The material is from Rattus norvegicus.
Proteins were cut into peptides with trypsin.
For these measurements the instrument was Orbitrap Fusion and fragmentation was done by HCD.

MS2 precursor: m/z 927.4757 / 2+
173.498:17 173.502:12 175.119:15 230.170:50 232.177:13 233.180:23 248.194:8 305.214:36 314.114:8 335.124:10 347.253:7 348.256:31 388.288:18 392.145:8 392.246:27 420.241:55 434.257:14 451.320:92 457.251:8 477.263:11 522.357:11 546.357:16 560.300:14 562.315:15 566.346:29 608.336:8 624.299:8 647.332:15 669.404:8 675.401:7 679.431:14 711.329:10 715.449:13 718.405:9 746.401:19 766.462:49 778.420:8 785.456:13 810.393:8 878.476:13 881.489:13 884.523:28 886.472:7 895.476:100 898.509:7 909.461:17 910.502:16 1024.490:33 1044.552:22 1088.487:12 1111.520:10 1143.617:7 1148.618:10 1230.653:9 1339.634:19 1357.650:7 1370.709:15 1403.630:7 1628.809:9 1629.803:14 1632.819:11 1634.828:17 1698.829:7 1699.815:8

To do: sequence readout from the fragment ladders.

The 2+ precursor ion, m/z 927.4757, has neutral mass 1852.937 Da.

y series (read from the C-terminus; start 19.018, water plus a proton):
y1 451.320: +432.302 = K(+304.21)
y2 566.346: +115.026 = D
y3 679.431: +113.085 = L/I
y4 766.462: +87.031 = S
y5 881.489: +115.027 = D
y6 1044.552: +163.063 = Y
y7 1143.617: +99.065 = V
y8 1230.653: +87.036 = S
Subtract the last y ion from the whole peptide (MH+): 623.29 = residues not identified by this step

b series, read from the N-terminus, starting from a proton (1.007):
b1 420.241: +419.234 = D with the terminal +304.21
b2 477.263: +57.022 = G
b3 624.299: +147.036 = M(+15.99)
b4 711.329: +87.030 = S
b5 810.393: +99.064 = V
b7 1088.487: +278.094 = a gap, perhaps D + Y, or F + M, or M + M(+15.99)
b ion 1403.630: +315.143 = residues not identified by this step
How far from the last b ion to MH+ minus water? 432.30 = K(+304.21)

[TMTpro]-DGM[Oxidation]SVYDSLDK[TMTpro], calculated mass 1852.937 Da, is the peptide that was matched. Telling L from I takes more than these masses.

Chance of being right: 99%
Assigned peaks: 451.32 [y1] | 566.35 [y2] | 679.43 [y3] | 766.46 [y4] | 881.49 [y5] | 1044.55 [y6] | 1143.62 [y7] | 1230.65 [y8] | 420.24 [b1] | 477.26 [b2] | 624.30 [b3] | 711.33 [b4] | 810.39 [b5] | 1088.49 [b7] | 1403.63 [b10] | 1370.71 [y10-CH4SO] | 560.30 [b3-CH4SO] | 647.33 [b4-CH4SO] | 746.40 [b5-CH4SO] | 909.46 [b6-CH4SO] | 1024.49 [b7-CH4SO] | 1111.52 [b8-CH4SO] | 1339.63 [b10-CH4SO] | 392.25 [a1] | 895.48 [precursor-CH4SO²⁺] | 305.21 [whole tag]